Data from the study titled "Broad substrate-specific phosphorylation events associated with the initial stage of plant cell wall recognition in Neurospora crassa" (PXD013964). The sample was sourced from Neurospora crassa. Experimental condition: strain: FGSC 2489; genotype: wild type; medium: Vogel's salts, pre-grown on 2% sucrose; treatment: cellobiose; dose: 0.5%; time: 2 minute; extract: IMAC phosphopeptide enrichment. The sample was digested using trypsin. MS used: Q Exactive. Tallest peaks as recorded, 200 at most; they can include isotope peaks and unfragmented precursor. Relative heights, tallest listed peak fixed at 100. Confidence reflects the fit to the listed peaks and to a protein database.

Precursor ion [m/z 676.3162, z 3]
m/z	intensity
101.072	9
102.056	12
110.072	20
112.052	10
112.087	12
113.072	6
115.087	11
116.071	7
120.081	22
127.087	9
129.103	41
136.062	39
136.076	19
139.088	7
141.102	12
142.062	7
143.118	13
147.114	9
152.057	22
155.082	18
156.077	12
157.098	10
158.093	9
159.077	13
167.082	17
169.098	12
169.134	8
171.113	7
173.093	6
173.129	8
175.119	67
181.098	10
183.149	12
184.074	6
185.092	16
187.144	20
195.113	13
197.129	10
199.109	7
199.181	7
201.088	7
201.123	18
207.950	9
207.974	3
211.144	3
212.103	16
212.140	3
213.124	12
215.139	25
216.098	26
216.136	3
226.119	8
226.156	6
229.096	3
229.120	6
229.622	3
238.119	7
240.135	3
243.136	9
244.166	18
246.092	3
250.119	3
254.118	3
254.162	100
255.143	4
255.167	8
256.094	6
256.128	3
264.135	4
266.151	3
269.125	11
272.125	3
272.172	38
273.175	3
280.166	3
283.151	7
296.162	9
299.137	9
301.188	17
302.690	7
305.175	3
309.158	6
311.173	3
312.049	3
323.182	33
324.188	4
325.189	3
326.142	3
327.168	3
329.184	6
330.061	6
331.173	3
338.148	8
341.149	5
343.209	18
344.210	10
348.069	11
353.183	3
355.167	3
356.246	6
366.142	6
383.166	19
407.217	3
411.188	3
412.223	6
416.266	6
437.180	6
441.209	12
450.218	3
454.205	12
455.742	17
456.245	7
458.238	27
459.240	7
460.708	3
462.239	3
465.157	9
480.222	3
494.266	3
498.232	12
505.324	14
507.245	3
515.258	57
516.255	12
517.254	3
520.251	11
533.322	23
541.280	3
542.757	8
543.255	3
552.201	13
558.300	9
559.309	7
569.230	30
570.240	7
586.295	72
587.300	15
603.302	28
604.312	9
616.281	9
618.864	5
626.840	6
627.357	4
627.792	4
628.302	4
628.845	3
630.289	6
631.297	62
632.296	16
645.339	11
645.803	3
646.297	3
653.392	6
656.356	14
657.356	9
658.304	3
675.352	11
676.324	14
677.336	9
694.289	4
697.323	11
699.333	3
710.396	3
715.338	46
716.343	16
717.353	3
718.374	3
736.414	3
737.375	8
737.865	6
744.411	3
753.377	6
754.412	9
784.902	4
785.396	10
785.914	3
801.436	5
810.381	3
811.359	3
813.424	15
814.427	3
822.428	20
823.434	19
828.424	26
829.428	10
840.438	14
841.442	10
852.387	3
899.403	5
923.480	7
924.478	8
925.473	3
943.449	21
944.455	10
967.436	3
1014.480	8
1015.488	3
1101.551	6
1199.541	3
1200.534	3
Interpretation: RPS[Phospho]PIPGGGNADLEAGPGER - secure
Calculated monoisotopic mass: 2025.9269 Da; Matched intensity: 38%; Cleavages seen: 11 of 19; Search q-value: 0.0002; Protein match: Sodium/hydrogen exchanger (NCU00453, Q7RXZ1); Neutral mass: 2025.927 Da; Stretches of unproven order: R1-P2, S3-I5, P6-N10, G18-E19
Identified fragments:
- 254.162: b2
- 586.295: y6
- 175.119: y1
- 631.297: b5
- 515.258: y5
- 715.338: y7
- 323.182: b3-H3PO4
- 603.302: a5
- 458.238: y4
- 828.424: y8
- 533.322: b5-H3PO4
- 943.449: y9
- 383.166: internal-PGGGN
- 632.296: b5 M+1
- 212.103: internal-PGG
- 716.343: y7 M+1
- 587.300: y6 M+1
- 498.232: y5-NH3
- 454.205: internal-PGGGNA
- 441.209: y4-NH3
- 112.087: R-NH3 immonium
- 102.056: E immonium
- 269.125: internal-PGGG
- 697.323: y7-H2O
- 181.098: y3++
- 829.428: y8 M+1
- 944.455: y9 M+1
- 158.093: y1-NH3
- 1014.480: y10
- 255.167: b2 M+1
- 226.119: internal-AGP
- 542.757: b11++
- 459.240: y4 M+1
- 1101.551: b12-H3PO4
- 801.436: b9-H3PO4
- 341.149: internal-GPGE
- 784.902: b17-H3PO4++
- 324.188: b3-H3PO4 M+1
- 325.189: internal-IPGG
- 543.255: b11++ M+1
- 717.353: y7 M+2
- 1015.488: y10 M+1
- 744.411: b8-H3PO4